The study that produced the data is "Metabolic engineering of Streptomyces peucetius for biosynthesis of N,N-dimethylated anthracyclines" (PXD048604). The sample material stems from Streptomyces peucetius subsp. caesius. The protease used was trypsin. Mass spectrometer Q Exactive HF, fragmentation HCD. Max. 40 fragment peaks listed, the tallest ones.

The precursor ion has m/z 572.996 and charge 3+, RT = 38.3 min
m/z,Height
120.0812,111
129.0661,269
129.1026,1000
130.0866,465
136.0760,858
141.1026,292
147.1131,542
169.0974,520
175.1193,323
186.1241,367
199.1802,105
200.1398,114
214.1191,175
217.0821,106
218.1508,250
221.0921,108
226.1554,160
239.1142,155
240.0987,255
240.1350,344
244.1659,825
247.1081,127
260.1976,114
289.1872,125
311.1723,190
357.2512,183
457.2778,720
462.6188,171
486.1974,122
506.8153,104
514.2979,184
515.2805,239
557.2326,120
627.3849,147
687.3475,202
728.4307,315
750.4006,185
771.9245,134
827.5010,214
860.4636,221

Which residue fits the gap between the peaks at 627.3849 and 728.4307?
The residue matching the gap of 101.0458 is threonine (T), residue mass 101.0477.

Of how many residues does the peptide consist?
Length: 16 residues.

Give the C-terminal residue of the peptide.
Lysine, K.

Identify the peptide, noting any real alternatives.
- QQYTAIK[Carbamidomethyl]VTGIPAAAK - 0.90

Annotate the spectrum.
129.10 y1-H2O, 136.08 Y immonium, 457.28 y5, 147.11 y1, 169.10 internal PA, 130.09 y1-NH3, 240.14 internal PAA, 728.43 y8, 141.10 internal PA-CO, 240.10 b2-NH3, 218.15 y2, 827.50 y9, 687.35 b6-H2O, 311.17 internal PAAA, 214.12 internal AAA, 239.11 b2-H2O, 627.38 y7, 289.19 y3, 200.14 y2-H2O, 506.82 y10 2+

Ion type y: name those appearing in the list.
y1, y2, y3, y5, y7, y8, y9 and y10.

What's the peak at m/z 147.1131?
The ion at m/z 147.1131 is y1, corresponding to the last residue (K), charge 1+.

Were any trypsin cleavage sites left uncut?
Zero.